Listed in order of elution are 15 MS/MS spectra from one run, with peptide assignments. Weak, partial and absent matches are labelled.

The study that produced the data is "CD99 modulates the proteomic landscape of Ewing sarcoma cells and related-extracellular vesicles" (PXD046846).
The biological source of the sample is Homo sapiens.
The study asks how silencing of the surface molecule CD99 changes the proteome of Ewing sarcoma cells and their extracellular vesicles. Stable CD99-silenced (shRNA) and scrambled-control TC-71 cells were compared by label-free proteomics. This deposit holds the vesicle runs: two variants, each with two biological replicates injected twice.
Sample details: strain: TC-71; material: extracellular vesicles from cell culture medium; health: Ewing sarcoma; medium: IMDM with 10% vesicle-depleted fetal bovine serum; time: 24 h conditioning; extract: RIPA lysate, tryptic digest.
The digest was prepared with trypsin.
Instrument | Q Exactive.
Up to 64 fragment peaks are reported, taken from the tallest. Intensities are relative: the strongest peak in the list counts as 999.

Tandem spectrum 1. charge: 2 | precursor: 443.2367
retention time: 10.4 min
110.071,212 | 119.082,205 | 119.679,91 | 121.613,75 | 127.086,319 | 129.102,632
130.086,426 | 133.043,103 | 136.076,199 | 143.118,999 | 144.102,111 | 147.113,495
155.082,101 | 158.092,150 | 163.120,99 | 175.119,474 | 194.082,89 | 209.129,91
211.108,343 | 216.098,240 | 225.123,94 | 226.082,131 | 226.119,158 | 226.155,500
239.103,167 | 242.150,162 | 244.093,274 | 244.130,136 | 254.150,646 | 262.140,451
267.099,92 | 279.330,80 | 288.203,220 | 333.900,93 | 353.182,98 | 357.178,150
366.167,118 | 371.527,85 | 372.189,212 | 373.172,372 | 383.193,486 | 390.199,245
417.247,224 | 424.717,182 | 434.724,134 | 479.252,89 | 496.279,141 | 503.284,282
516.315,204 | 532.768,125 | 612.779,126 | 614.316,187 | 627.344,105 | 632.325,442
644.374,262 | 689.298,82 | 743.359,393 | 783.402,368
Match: (+26.02)-VQELQDK [90%]
Marked peaks: 129.102 (y1-H2O) | 130.086 (y1-NH3) | 147.113 (y1) | 216.098 (int QD-CO) | 226.155 (a2) | 242.150 (int LQ) | 244.093 (int QD) | 244.130 (y2-H2O) | 254.150 (b2) | 262.140 (y2) | 357.178 (int LQD) | 366.167 (b3-NH3) | 372.189 (y3-H2O) | 373.172 (y3-NH3) | 383.193 (b3) | 390.199 (y3) | 434.724 (precursor-NH3^2+) | 479.252 (b4-NH3) | 496.279 (b4) | 503.284 (y4) | 614.316 (y5-H2O) | 632.325 (y5) | 743.359 (y6-NH3)

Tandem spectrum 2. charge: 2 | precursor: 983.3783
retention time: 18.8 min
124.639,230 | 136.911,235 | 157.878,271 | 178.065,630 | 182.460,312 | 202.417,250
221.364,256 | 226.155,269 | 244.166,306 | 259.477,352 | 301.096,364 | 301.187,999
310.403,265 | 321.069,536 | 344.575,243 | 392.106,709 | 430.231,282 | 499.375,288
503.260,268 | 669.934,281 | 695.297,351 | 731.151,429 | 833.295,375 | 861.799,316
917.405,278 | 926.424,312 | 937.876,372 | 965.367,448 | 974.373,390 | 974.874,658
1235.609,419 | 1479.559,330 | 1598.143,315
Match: C(+57.02)C(+57.02)AADDKEAC(+57.02)FAVEGPK and a calcium ion in place of two protons (+37.947 Da), position not fixed by the fragments [40%]
Marked peaks: 226.155 (y2-H2O) | 244.166 (y2) | 301.187 (y3) | 321.069 (b2) | 392.106 (b3) | 430.231 (y4) | 731.151 (b6) | 833.295 (b14^2+) | 861.799 (b15^2+) | 974.373 (precursor-H2O^2+) | 974.874 (precursor-H2O^2+ 13C) | 1235.609 (y11)

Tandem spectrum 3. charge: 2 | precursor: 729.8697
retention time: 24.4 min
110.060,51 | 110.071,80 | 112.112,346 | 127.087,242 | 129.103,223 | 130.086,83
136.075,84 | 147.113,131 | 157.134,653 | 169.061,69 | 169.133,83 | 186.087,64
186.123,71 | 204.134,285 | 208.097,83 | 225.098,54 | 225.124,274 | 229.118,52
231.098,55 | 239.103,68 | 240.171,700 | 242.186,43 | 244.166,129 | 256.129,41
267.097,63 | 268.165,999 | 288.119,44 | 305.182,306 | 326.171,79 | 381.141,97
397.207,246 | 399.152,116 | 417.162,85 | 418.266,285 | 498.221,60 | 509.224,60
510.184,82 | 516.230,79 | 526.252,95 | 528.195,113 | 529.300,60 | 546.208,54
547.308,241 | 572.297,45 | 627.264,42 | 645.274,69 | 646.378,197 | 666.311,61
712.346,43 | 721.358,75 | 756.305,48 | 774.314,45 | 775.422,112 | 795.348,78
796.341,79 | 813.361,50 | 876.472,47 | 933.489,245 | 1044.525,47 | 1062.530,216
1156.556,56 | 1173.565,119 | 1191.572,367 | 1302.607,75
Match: (+26.02)-IQEEGTEVELTGK [85%]
Marked peaks: 112.112 (a1) | 129.103 (y1-H2O) | 130.086 (y1-NH3) | 147.113 (y1) | 186.123 (y2-H2O) | 204.134 (y2) | 229.118 (int EV) | 231.098 (int TE) | 240.171 (a2) | 268.165 (b2) | 288.119 (int EGT) | 305.182 (y3) | 397.207 (b3) | 417.162 (int EEGT) | 418.266 (y4) | 509.224 (b4-NH3) | 526.252 (b4) | 529.300 (y5-H2O) | 547.308 (y5) | 646.378 (y6) | 666.311 (b6-H2O) | 721.358 (precursor-NH3^2+) | 775.422 (y7) | 795.348 (b7-H2O) | 796.341 (b7-NH3) | 813.361 (b7) | 876.472 (y8) | 933.489 (y9) | 1044.525 (y10-H2O) | 1062.530 (y10) | 1173.565 (y11-H2O) | 1191.572 (y11) | 1302.607 (y12-NH3)

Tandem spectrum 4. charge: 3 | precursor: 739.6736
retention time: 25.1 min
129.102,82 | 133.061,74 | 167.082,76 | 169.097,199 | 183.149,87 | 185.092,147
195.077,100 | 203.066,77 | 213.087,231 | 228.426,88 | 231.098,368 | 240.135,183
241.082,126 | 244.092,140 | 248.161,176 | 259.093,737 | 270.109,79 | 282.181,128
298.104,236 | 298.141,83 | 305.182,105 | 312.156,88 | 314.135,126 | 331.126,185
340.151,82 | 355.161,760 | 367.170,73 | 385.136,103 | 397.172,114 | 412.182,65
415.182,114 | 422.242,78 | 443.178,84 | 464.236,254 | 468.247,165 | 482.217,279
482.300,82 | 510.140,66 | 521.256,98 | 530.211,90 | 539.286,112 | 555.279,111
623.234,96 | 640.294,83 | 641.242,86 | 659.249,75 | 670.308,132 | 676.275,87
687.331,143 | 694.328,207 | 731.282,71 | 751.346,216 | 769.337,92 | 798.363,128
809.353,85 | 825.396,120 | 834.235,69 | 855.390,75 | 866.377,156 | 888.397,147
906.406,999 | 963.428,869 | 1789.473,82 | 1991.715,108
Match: none found

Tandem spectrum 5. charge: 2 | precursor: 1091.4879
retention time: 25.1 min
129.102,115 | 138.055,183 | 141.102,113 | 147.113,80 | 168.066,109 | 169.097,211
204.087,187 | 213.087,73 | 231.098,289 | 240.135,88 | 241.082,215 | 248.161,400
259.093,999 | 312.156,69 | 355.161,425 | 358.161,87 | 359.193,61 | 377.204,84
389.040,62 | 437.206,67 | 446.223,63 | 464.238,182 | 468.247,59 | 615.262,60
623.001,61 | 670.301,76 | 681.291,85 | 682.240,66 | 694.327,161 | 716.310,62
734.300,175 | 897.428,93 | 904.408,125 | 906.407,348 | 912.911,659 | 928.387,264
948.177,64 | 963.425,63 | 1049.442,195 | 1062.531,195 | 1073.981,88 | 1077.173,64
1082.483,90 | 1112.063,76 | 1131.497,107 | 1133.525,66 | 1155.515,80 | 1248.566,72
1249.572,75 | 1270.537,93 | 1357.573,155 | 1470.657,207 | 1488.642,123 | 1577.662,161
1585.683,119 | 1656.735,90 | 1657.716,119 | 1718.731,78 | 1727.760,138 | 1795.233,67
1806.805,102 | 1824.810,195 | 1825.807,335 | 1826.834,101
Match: EEVPAADLSDQVPDTESETK and a sodium ion in place of a proton (+21.982 Da), position not fixed by the fragments [90%]
Marked peaks: 129.102 (y1-H2O) | 141.102 (int PA-CO) | 147.113 (y1) | 169.097 (int PA) | 213.087 (int PD) | 231.098 (a2) | 240.135 (int PAA) | 241.082 (b2-H2O) | 248.161 (y2) | 259.093 (b2) | 312.156 (int VPD) | 355.161 (int PAAD) | 358.161 (b3) | 359.193 (y3-H2O) | 377.204 (y3) | 437.206 (b4-H2O) | 446.223 (y4-H2O) | 464.238 (y4) | 468.247 (int PAADL) | 615.262 (y5) | 716.310 (y6) | 912.911 (y17^2+) | 928.387 (y8) | 1082.483 (precursor-H2O^2+) | 1155.515 (b11) | 1270.537 (y11) | 1357.573 (y12) | 1470.657 (y13) | 1585.683 (y14) | 1656.735 (y15) | 1718.731 (b16) | 1727.760 (y16) | 1806.805 (y17-H2O) | 1824.810 (y17) | 1825.807 (y17 13C)

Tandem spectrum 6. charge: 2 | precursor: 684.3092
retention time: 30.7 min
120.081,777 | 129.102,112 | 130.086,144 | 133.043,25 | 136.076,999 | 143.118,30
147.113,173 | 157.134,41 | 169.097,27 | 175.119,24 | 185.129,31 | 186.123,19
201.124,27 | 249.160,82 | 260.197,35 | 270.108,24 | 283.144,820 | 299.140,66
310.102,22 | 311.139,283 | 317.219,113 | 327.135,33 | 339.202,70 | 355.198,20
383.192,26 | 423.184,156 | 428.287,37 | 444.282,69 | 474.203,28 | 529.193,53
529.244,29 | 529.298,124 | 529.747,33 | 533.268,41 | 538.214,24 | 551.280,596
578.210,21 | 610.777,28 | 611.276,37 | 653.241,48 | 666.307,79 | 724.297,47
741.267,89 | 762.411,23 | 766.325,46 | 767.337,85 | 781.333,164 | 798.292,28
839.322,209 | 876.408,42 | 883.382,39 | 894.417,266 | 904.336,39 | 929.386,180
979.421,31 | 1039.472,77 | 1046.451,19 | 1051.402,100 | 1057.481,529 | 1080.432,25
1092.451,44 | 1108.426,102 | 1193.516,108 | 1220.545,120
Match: FYYIDDPDGLK + a sodium ion in place of a proton (+21.982 Da) (site open) [90%]
Marked peaks: 120.081 (F immonium) | 129.102 (y1-H2O) | 130.086 (y1-NH3) | 136.076 (Y immonium) | 147.113 (y1) | 260.197 (y2) | 270.108 (int PDG) | 283.144 (a2) | 299.140 (int YY-CO) | 311.139 (b2) | 317.219 (y3) | 327.135 (int YY) | 383.192 (int PDGL) | 474.203 (b3) | 529.193 (int YIDD(+21.98)) | 529.244 (y9^2+) | 529.298 (y5) | 529.747 (y9^2+ 13C) | 610.777 (y10^2+) | 611.276 (y10^2+ 13C) | 666.307 (y6) | 781.333 (y7) | 839.322 (b6) | 876.408 (y8-H2O) | 894.417 (y8) | 1039.472 (y9-H2O) | 1051.402 (b8) | 1057.481 (y9) | 1080.432 (a9) | 1108.426 (b9) | 1220.545 (y10)

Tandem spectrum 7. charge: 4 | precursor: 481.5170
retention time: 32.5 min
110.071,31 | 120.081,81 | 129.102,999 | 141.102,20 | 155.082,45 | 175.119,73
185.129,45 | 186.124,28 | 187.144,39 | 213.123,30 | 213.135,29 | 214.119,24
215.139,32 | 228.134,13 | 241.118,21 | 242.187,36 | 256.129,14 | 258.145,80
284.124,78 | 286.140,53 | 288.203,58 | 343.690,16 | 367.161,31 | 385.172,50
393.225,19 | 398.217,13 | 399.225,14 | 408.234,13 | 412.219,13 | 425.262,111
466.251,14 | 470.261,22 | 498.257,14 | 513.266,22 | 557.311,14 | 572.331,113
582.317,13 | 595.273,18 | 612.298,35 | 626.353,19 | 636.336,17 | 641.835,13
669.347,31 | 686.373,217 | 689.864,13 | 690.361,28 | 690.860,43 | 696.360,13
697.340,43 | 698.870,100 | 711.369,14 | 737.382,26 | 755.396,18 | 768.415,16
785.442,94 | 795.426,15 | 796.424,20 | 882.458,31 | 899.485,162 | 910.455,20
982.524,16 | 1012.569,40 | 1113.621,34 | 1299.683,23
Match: (+57.02)-VELKPGETLNVNFHLR [65%] / VE(+57.02)LKPGETLNVNFHLR [10%]
The site of the modification is ambiguous.
Marked peaks (top candidate): 110.071 (H immonium) | 120.081 (F immonium) | 129.102 (a1) | 155.082 (int PG) | 175.119 (y1) | 186.124 (int NV-CO) | 187.144 (int TL-CO) | 213.135 (y3^2+) | 214.119 (int NV) | 215.139 (int TL) | 228.134 (int LN) | 242.187 (int LK) | 258.145 (a2) | 284.124 (int PGE) | 286.140 (b2) | 288.203 (y2) | 343.690 (y5^2+) | 385.172 (int PGET) | 393.225 (y6^2+) | 398.217 (int FHL) | 399.225 (b3) | 408.234 (y3-NH3) | 412.219 (int KPGE) | 425.262 (y3) | 466.251 (y12^3+) | 498.257 (int PGETL) | 557.311 (y9^2+) | 572.331 (y4) | 612.298 (int PGETLN) | 641.835 (y11-NH3^2+) | 669.347 (y5-NH3) | 686.373 (y5) | 689.864 (y12-H2O^2+) | 690.361 (y12-NH3^2+) | 690.860 (y12-NH3^2+ 13C) | 698.870 (y12^2+) | 768.415 (y6-NH3) | 785.442 (y6) | 882.458 (y7-NH3) | 899.485 (y7) | 1012.569 (y8) | 1113.621 (y9) | 1299.683 (y11)

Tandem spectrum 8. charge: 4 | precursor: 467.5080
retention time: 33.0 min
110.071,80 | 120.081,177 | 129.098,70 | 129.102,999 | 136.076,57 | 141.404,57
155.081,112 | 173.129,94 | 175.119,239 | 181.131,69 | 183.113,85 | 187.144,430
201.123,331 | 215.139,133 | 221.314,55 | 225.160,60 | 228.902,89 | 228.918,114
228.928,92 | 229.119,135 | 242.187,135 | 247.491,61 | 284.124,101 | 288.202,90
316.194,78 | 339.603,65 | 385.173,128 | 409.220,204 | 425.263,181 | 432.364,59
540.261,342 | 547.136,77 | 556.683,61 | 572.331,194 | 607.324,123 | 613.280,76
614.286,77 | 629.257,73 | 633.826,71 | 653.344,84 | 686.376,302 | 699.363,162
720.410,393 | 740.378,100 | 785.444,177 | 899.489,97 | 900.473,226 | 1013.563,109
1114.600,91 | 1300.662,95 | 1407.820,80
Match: VELKPGETLN(+0.98)VNFHLR [98%]
Marked peaks: 110.071 (H immonium) | 120.081 (F immonium) | 175.119 (y1) | 201.123 (a2) | 229.119 (b2) | 284.124 (int PGE) | 288.202 (y2) | 385.173 (int PGET) | 425.263 (y3) | 572.331 (y4) | 613.280 (int PGETLN(+0.98)) | 686.376 (y5) | 699.363 (y12^2+) | 785.444 (y6) | 900.473 (y7) | 1013.563 (y8) | 1114.600 (y9) | 1300.662 (y11)

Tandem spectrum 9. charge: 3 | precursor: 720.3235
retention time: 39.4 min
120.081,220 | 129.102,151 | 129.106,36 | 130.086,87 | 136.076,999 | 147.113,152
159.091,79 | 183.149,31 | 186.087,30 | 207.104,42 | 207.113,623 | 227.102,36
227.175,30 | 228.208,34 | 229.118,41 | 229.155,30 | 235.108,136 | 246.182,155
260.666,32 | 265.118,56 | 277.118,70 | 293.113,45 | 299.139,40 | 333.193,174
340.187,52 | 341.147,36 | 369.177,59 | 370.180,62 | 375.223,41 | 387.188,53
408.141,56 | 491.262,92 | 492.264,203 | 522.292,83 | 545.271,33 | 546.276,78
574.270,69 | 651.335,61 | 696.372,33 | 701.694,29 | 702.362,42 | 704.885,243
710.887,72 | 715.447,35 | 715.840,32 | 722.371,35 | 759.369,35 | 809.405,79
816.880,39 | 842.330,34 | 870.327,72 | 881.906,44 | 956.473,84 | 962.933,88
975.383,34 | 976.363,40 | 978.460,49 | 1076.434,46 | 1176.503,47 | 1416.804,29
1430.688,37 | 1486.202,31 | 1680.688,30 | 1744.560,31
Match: no peptide assigned

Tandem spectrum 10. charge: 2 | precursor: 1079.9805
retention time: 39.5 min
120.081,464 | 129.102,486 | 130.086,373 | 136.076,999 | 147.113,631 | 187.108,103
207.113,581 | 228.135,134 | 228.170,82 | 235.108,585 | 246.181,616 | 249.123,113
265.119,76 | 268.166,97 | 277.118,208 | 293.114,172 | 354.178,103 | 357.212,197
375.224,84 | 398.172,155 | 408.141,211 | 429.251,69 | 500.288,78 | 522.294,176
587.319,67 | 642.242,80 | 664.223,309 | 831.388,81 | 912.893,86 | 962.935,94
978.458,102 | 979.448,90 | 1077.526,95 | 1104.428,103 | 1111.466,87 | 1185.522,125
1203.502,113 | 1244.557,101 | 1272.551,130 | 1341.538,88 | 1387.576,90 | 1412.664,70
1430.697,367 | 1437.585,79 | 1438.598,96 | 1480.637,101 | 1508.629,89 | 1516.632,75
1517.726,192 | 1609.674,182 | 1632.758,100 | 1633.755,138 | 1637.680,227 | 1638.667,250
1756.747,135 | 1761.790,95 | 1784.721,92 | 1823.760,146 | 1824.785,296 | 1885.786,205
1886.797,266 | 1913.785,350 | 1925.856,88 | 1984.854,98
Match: no peptide assigned

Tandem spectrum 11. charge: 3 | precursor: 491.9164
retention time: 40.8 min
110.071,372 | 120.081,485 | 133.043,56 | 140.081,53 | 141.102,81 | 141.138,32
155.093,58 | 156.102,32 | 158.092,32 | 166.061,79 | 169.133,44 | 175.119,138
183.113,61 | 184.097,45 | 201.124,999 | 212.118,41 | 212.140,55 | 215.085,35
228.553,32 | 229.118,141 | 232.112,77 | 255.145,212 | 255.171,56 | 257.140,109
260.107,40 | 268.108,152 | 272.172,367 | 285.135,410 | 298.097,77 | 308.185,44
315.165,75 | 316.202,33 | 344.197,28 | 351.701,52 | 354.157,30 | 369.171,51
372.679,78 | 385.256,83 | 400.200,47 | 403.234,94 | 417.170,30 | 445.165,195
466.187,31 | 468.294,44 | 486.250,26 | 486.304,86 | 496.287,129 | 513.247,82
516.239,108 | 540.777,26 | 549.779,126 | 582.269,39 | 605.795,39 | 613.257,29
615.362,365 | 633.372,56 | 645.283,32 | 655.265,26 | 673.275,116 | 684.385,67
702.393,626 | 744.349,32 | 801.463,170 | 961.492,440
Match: none found

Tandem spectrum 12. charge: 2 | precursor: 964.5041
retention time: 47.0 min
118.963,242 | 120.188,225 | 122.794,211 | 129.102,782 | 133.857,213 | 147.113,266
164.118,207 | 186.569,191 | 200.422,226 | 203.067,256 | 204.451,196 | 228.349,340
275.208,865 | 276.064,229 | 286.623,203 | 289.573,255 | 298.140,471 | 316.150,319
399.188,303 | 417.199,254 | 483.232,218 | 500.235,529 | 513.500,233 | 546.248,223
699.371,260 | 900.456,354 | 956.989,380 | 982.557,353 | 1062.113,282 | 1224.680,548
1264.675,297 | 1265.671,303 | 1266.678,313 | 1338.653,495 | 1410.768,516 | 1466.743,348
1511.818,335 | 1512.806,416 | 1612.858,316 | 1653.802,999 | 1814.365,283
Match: DSITTWEILAVSLSDKK with a sodium ion in place of a proton (+21.982 Da) (unlocalised) [90%]
Marked peaks: 129.102 (y1-H2O) | 147.113 (y1) | 203.067 (b2) | 275.208 (y2) | 298.140 (b3-H2O) | 316.150 (b3) | 399.188 (b4-H2O) | 417.199 (b4) | 500.235 (b5-H2O) | 699.371 (y6) | 982.557 (y9) | 1224.680 (y11) | 1410.768 (y12) | 1511.818 (y13) | 1612.858 (y14) | 1653.802 (b15)

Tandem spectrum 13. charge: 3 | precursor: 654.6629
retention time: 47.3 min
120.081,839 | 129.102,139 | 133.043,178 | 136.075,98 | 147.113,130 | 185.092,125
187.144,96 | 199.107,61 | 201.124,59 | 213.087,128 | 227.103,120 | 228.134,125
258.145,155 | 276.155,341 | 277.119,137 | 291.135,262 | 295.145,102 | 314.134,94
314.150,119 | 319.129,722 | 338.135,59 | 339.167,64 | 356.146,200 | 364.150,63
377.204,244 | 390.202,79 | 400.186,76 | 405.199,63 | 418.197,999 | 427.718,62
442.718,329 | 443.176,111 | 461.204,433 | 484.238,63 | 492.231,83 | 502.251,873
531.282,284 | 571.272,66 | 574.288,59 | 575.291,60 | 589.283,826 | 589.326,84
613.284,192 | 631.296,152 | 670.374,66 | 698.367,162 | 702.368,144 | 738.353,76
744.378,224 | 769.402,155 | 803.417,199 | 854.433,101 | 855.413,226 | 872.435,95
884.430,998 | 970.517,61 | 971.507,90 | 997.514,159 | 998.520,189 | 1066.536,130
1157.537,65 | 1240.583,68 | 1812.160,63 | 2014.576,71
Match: (+26.02)-EYVLPSFEVQLEPEEK [90%]
Marked peaks: 120.081 (F immonium) | 129.102 (y1-H2O) | 136.075 (Y immonium) | 147.113 (y1) | 185.092 (int PS) | 199.107 (int EP-CO) | 227.103 (int EP) | 228.134 (int VQ) | 258.145 (y2-H2O) | 276.155 (y2) | 277.119 (int FE) | 291.135 (a2) | 319.129 (b2) | 338.135 (int EPE-H2O) | 356.146 (int EPE) | 364.150 (int SFE) | 390.202 (a3) | 400.186 (b3-H2O) | 405.199 (y3) | 418.197 (b3) | 427.718 (y7-H2O^2+) | 461.204 (int PSFE) | 484.238 (y4-H2O) | 502.251 (y4) | 531.282 (b4) | 613.284 (y5-H2O) | 631.296 (y5) | 744.378 (y6) | 854.433 (y7-H2O) | 855.413 (y7-NH3) | 872.435 (y7) | 971.507 (y8)

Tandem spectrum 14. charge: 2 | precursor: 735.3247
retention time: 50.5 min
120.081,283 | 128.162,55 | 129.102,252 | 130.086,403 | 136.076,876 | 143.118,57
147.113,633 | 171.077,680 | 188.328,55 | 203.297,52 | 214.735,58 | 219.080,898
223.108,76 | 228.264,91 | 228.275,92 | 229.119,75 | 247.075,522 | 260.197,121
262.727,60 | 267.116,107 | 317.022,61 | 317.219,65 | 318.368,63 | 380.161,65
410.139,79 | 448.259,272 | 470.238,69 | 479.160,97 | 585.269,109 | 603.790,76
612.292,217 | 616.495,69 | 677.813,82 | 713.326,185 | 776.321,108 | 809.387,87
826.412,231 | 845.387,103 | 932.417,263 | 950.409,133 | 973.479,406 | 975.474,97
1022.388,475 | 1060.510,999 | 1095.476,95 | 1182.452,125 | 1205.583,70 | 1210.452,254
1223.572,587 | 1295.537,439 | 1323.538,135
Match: DMYSFLQDMGLK + a sodium ion in place of a proton (+21.982 Da) (site open) [90%]
Marked peaks: 120.081 (F immonium) | 129.102 (y1-H2O) | 130.086 (y1-NH3) | 136.076 (Y immonium) | 147.113 (y1) | 219.080 (a2) | 247.075 (b2) | 260.197 (y2) | 317.219 (y3) | 410.139 (b3) | 448.259 (y4) | 479.160 (b4-H2O) | 585.269 (y5) | 612.292 (y10^2+) | 677.813 (y11^2+) | 713.326 (y6) | 809.387 (y7-NH3) | 826.412 (y7) | 973.479 (y8) | 1022.388 (b8) | 1060.510 (y9) | 1182.452 (a10) | 1210.452 (b10) | 1223.572 (y10) | 1295.537 (a11) | 1323.538 (b11)

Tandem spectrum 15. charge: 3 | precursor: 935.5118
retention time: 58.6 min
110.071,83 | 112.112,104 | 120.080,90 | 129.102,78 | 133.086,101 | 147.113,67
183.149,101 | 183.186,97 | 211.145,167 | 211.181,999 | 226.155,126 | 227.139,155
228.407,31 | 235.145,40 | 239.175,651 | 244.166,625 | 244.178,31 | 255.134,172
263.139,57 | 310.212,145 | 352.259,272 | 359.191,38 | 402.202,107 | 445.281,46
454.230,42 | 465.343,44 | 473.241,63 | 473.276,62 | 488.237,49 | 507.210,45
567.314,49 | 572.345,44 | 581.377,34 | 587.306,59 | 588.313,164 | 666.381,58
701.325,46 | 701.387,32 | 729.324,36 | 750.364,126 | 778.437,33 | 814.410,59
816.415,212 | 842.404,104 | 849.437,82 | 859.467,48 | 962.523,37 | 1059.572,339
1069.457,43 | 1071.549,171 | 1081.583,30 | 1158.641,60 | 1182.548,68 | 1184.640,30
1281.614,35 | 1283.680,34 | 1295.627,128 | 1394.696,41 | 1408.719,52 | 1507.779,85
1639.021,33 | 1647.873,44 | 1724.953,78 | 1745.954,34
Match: (+26.02)-IVLLDESFHPLNELVPLVYVEDPK [90%]
Marked peaks: 110.071 (H immonium) | 112.112 (a1) | 120.080 (F immonium) | 129.102 (y1-H2O) | 147.113 (y1) | 183.149 (int PL-CO) | 211.145 (int PL) | 211.181 (a2) | 226.155 (y2-H2O) | 227.139 (y2-NH3) | 235.145 (int VY-CO) | 239.175 (b2) | 244.166 (y2) | 263.139 (int VY) | 310.212 (int LVP) | 352.259 (b3) | 359.191 (y3) | 454.230 (int PLNE) | 465.343 (b4) | 473.276 (int PLVY) | 488.237 (y4) | 507.210 (int YVED) | 567.314 (int PLNEL) | 572.345 (int PLVYV) | 587.306 (y5) | 666.381 (int PLNELV) | 701.387 (int PLVYVE) | 750.364 (y6) | 778.437 (b7-H2O) | 849.437 (y7) | 962.523 (y8) | 1059.572 (y9) | 1158.641 (y10) | 1283.680 (y22^2+) | 1724.953 (y15) | 1745.954 (b15)